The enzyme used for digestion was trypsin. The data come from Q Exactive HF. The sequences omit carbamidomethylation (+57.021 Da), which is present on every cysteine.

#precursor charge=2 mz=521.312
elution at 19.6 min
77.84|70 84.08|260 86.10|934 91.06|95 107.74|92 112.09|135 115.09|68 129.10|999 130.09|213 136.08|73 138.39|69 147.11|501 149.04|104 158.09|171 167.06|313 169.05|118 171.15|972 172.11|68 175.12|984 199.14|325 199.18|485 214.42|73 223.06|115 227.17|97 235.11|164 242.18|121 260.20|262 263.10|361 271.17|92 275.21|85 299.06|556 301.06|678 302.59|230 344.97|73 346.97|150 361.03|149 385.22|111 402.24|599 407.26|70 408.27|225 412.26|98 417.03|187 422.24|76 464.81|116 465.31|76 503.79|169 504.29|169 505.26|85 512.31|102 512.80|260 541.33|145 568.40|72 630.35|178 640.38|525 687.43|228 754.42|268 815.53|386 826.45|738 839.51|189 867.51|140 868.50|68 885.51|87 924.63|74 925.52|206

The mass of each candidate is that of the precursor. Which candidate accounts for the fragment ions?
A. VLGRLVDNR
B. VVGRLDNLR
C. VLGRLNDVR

(B)
Counting the matched b and y ions gives 2 for A, 9 for B and 2 for C.

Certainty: very high, 98%
Peak annotations: 175.12 [y1], 171.15 [a2], 86.10 [immonium L/I], 826.45 [y7-NH3], 402.24 [y3], 640.38 [b6], 199.14 [b2], 754.42 [b7], 512.80 [precursor-NH3^2], 925.52 [y8-NH3], 839.51 [a8], 630.35 [y5], 158.09 [y1-NH3], 867.51 [b8], 112.09 [immonium R-NH3], 385.22 [y3-NH3], 512.31 [precursor-H2O^2], 412.26 [b4], 271.17 [y2-NH3], 422.24 [y7^2]